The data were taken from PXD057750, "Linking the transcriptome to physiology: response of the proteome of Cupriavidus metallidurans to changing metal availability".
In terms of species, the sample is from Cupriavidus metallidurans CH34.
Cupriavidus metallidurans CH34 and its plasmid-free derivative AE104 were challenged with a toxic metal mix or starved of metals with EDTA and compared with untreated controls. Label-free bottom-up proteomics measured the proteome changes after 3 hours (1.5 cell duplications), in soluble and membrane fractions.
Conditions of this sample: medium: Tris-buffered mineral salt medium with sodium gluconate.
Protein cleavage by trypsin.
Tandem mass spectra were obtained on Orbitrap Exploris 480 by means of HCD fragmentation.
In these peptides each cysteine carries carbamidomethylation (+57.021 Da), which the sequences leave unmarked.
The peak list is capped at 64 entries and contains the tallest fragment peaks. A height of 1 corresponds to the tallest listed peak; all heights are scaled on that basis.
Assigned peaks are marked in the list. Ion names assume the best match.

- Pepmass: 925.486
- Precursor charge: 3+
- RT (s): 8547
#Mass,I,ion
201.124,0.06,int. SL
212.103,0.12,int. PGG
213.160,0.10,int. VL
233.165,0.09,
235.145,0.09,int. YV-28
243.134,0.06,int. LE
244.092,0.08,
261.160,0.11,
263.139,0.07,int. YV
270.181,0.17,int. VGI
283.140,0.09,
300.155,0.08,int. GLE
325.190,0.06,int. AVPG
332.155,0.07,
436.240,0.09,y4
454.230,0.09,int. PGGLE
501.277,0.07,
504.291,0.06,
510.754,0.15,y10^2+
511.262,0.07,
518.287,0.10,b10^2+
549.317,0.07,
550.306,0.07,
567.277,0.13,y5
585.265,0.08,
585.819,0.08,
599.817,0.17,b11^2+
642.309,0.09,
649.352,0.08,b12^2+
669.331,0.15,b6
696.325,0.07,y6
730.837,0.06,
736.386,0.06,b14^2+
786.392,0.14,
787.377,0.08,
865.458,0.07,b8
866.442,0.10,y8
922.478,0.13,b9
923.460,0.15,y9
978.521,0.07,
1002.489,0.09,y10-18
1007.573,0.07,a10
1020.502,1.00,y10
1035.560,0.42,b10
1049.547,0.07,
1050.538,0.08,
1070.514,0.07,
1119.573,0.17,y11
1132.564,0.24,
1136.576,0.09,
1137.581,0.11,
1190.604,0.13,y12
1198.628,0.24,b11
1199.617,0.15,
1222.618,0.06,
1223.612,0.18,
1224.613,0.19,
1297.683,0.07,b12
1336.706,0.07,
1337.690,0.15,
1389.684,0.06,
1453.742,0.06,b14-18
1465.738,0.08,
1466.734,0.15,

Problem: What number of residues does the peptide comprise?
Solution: Peptide length = 27 residues.

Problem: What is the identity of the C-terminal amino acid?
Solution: It is lysine (K).

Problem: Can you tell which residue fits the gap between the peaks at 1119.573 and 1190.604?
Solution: Subtraction gives 71.031, which matches the residue mass of alanine (A) (71.037).

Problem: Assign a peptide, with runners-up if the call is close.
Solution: {"GFVLHDPVGIYVSSLAVPGGLEMTTSK": 0.99}

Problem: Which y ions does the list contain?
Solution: y4, y5, y6, y8, y9, y10, y11 and y12.

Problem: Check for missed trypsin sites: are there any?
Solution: There are none.

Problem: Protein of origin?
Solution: UPF0301 protein Rmet_2743 (Rmet_2743, Q1LJR0), residues 86 to 112.